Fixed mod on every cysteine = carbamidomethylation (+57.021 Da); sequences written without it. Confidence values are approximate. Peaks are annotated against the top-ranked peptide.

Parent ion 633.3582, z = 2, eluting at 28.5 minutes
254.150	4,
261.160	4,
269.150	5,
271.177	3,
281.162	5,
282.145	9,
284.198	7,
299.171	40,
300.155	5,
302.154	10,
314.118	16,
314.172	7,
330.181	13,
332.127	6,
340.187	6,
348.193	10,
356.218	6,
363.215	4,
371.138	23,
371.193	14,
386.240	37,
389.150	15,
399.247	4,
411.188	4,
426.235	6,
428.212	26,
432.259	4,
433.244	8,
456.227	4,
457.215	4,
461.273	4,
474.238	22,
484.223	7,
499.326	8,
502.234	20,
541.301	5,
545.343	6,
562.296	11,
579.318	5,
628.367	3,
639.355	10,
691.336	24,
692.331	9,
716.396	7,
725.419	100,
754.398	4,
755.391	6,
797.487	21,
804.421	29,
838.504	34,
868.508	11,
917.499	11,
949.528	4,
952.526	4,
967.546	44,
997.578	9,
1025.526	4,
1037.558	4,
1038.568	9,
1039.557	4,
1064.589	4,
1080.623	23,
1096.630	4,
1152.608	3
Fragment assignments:
* 271.177 = a3
* 281.162 = b3-18
* 282.145 = b3-17
* 299.171 = b3
* 314.172 = int ALE
* 340.187 = int ELP
* 356.218 = int LEL
* 363.215 = y7^2+
* 386.240 = y4
* 411.188 = b4-17
* 428.212 = b4
* 499.326 = y5
* 541.301 = b5
* 579.318 = int PELPAA
* 628.367 = y6
* 725.419 = y7
* 838.504 = y8
* 949.528 = y9-18
* 967.546 = y9
* 1080.623 = y10
Candidate peptides: {"NALELPELPAAK": "very strong"}
PTMs: none
Error: -0.7 ppm
Explained intensity: 48%
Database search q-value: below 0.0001
From protein: Non-ribosomal peptide synthase MxaA (MXAN_4525, Q1D3T0)
Location: 753-764
Measured neutral mass: 1264.702 Da

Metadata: Sample from Myxococcus xanthus DK 1622. Conditions of this sample: strain: DK1622 background; material: cells. Digestion enzyme: trypsin. Fragmentation by HCD; spectra measured on Orbitrap Exploris 480.